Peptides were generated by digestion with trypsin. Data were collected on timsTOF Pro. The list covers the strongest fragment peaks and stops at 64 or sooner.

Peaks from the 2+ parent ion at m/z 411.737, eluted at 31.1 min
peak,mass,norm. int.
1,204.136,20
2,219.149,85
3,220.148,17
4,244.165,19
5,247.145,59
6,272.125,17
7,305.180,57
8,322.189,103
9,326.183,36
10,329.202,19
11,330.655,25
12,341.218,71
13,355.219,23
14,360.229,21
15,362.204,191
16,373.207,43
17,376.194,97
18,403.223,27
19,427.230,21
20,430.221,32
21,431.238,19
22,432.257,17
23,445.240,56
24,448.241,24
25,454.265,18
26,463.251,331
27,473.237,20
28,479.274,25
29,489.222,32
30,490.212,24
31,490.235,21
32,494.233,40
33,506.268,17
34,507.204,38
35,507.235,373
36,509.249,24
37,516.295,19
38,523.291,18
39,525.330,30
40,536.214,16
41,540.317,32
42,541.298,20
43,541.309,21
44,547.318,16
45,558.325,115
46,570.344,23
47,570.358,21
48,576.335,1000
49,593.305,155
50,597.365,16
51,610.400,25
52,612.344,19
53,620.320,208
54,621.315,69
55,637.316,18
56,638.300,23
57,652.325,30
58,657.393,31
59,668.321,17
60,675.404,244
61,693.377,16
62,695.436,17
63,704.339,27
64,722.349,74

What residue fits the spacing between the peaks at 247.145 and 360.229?
A gap of 113.084 fits leucine or isoleucine (L/I), residue mass 113.084.

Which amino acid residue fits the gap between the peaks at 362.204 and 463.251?
The residue mass of threonine (T) is 101.048, which matches the gap of 101.047.

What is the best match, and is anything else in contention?
FVLTGTGK [confident, 99%]

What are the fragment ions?
- y6, 576.34
- y5, 463.25
- y7, 675.40
- y4, 362.20
- y6-H2O, 558.33
- a2, 219.15
- b2, 247.15
- y3, 305.18
- y5-H2O, 445.24
- int. LTGT, 373.21
- y7-H2O, 657.39
- p-NH3++, 403.22
- b3, 360.23
- y2, 204.14
- y7-H2O++, 329.20

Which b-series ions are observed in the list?
b2 and b3.

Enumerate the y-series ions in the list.
y2, y3, y4, y5, y6 and y7.

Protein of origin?
Large ribosomal subunit protein bL35 (rpmI, A0A076IW80), residues 14 to 21.

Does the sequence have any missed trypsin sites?
Count: 0.